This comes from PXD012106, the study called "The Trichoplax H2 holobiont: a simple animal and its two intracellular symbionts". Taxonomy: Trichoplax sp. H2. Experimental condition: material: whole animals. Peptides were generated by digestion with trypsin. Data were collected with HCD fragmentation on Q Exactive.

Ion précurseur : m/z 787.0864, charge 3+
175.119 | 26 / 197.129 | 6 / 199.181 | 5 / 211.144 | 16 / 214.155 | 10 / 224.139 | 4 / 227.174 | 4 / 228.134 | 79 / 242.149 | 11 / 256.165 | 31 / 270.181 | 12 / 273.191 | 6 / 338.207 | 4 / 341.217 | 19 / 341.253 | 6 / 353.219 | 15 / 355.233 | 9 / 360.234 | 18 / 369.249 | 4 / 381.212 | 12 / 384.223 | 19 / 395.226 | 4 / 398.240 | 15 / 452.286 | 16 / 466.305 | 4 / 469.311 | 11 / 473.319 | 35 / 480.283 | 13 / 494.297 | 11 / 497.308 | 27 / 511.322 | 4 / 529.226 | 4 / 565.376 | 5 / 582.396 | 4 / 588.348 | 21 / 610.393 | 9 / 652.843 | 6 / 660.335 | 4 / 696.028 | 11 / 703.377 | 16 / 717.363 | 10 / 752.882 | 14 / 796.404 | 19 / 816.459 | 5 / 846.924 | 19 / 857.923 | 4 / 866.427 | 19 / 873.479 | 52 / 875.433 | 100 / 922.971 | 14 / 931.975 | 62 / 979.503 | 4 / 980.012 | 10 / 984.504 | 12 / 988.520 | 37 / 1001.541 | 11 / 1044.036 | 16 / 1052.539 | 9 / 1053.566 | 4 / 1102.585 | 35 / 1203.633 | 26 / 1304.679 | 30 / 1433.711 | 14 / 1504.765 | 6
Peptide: GVVQLLGTSAETTTQGLDDLGKR
Probability correct: 0.99
Mods: none; Chemical formula: C99H171N29O37; Calculated mass: 2358.2391 Da; Mass error: -0.7 ppm; Share of listed intensity explained: 84%; Bond coverage: 19 of 22; Protein: Fructose-bisphosphate aldolase (TRIADDRAFT_38271, B3S803); Residues: 109-131; Precursor neutral mass: 2358.237 Da
Peak labels: 175.12 = y(1); 199.18 = internal-LL-CO; 214.16 = internal-QL-CO; 227.17 = internal-LL; 228.13 = internal-VQ; 242.15 = internal-QL; 256.17 = b(3); 341.22 = internal-VQL; 355.23 = internal-QLL; 360.23 = y(3); 384.22 = b(4); 469.31 = a(5); 473.32 = y(4); 480.28 = b(5)-NH3; 497.31 = b(5); 582.40 = a(6); 588.35 = y(5); 610.39 = b(6); 652.84 = y(12)++; 703.38 = y(6); 717.36 = y(13)++; 752.88 = y(14)++; 796.40 = y(15)++; 816.46 = y(7); 846.92 = y(16)++; 866.43 = y(17)-H2O++; 873.48 = y(8); 875.43 = y(17)++; 922.97 = y(18)-H2O++; 931.98 = y(18)++; 979.50 = y(19)-H2O++; 980.01 = y(19)-NH3++; 984.50 = y(9)-NH3; 988.52 = y(19)++; 1001.54 = y(9); 1044.04 = y(20)-NH3++; 1052.54 = y(20)++; 1102.59 = y(10); 1203.63 = y(11); 1304.68 = y(12); 1433.71 = y(13); 1504.77 = y(14)